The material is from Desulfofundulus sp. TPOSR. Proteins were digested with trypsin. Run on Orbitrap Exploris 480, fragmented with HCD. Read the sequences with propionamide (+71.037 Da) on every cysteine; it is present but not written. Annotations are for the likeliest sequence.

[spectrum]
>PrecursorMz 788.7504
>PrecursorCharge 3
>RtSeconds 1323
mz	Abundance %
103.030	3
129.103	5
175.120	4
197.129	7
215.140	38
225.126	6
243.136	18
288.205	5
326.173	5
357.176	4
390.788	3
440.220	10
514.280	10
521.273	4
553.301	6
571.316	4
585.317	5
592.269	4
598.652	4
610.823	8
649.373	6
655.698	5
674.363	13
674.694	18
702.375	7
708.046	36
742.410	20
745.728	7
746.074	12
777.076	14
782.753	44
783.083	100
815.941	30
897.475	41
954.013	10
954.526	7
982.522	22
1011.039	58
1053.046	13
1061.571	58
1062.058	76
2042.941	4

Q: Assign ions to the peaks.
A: 175.120 = y1; 514.280 = y5; 521.273 = y9(2+); 585.317 = y10(2+); 649.373 = y11(2+); 742.410 = y13(2+); 815.941 = y14(2+); 897.475 = y15(2+); 954.013 = y16(2+); 982.522 = y17(2+); 1011.039 = y18(2+); 674.363 = y18(3+); 1061.571 = y19(2+); 708.046 = y19(3+); 243.136 = b2; 571.316 = b6; 1053.046 = y19-17(2+); 225.126 = b2-18; 326.173 = b3-18; 440.220 = b5-18; 553.301 = b6-18; 215.140 = a2; 782.753 = prec-18(3+); 783.083 = prec-17(3+); 674.694 = y18(3+) iso1

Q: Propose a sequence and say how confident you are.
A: ELTGGLYFGEKKREEIPGGQR
Certainty: confident